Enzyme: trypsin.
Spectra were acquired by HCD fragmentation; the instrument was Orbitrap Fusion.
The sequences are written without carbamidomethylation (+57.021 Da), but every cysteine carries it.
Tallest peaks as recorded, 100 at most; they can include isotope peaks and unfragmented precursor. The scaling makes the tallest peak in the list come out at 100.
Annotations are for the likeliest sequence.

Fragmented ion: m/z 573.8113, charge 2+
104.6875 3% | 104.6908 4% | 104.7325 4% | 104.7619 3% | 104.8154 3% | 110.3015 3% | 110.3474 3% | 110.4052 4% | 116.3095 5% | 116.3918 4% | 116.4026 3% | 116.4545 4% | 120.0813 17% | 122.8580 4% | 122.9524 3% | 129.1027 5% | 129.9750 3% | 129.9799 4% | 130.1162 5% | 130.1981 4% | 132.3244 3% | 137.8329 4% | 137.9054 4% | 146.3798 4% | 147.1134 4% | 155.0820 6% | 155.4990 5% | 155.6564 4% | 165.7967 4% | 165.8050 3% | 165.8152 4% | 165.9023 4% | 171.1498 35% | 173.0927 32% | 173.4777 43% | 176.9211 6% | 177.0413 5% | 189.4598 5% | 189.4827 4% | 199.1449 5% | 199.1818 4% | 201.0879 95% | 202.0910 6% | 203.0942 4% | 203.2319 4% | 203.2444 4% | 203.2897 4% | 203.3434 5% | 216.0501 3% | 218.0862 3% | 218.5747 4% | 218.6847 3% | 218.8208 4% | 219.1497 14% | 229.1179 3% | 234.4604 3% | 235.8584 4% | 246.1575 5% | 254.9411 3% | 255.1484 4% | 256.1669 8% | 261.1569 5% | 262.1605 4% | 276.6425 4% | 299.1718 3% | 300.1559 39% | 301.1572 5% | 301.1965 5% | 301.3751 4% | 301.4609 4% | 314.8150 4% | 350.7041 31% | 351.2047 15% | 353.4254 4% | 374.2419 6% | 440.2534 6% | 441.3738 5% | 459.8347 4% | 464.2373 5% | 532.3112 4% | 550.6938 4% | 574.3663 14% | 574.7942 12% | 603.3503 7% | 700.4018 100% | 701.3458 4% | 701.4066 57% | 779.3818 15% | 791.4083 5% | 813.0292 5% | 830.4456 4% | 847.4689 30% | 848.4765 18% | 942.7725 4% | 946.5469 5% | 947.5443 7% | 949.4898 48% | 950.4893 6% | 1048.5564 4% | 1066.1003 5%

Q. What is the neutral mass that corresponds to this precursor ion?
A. From (m/z − 1.00728) × 2 we get 1145.608 Da.

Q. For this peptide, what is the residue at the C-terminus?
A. Lysine (K)

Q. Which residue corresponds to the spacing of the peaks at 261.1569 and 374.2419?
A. Observed difference: 113.0850. Matching residue: leucine or isoleucine (L/I). Residue mass: 113.0841.

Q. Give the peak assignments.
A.
- 700.4018: y7
- 201.0879: b2
- 701.4066: y7 13C
- 300.1559: b3
- 173.0927: a2
- 350.7041: y7^2
- 847.4689: y8
- 848.4765: y8 13C
- 120.0813: Imm-F
- 351.2047: y7^2 13C
- 603.3503: y6
- 440.2534: internal PASAL
- 202.0910: b2 13C
- 374.2419: y3
- 261.1569: y2
- 301.1572: b3 13C
- 946.5469: y9
- 129.1027: y1-H2O
- 830.4456: y8-NH3
- 532.3112: y5
- 147.1134: y1
- 299.1718: internal ALN
- 229.1179: internal EV

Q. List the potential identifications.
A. AEVFPASALNK
Match probability: 99%